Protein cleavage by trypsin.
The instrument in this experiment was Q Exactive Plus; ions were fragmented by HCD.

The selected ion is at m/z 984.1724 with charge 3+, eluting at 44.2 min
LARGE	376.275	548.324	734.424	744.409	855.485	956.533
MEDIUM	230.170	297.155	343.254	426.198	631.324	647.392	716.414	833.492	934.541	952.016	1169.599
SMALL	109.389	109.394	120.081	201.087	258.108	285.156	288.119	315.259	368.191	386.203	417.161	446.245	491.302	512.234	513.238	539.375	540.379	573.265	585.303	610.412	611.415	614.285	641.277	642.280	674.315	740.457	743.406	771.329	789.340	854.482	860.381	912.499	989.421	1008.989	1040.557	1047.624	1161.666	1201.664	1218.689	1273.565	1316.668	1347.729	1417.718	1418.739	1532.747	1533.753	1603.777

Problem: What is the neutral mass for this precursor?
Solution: 2949.495 Da, obtained as 3 × (m/z − 1.00728).

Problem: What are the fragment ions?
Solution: 744.41 -> b5+, 548.32 -> y3+, 734.42 -> y5+, 376.28 -> y1+, 934.54 -> y7+, 631.32 -> b4+, 833.49 -> y6+, 647.39 -> y4+, 230.17 -> cleaved tag, 426.20 -> internal PAQE, 716.41 -> y5-H2O+, 297.16 -> internal PAQ, 1169.60 -> b9+, 1040.56 -> b8+, 491.30 -> y2+, 1218.69 -> y10+, 912.50 -> b7+, 1047.62 -> y8+, 1316.67 -> b10+, 120.08 -> imm F, 258.11 -> internal QE, 446.25 -> b2+, 1533.75 -> b12+ 13C, 573.27 -> internal PAQEF, 201.09 -> internal AE, 1417.72 -> b11+, 1347.73 -> y11+, 1532.75 -> b12+, 1161.67 -> y9+, 1603.78 -> b13+, 285.16 -> internal GNL, 674.32 -> internal PAQEFT, 288.12 -> internal TDA, 386.20 -> internal GNLT, 417.16 -> internal TDAE, 1201.66 -> y10-NH3+

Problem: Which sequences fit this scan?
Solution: (tmt)-SEGQIPAQEFTDAEGNLTVSVGDK(tmt)
Est. probability: 99%

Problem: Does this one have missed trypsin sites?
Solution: No missed cleavages.

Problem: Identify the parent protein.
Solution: Small ribosomal subunit protein bS1 (DQK91_03295, A0A6P1ZKT8), residues 60 to 83.

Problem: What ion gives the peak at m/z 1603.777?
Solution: The m/z 1603.777 peak is b13+, meaning the first 13 residues (SEGQIPAQEFTDA), charge 1+.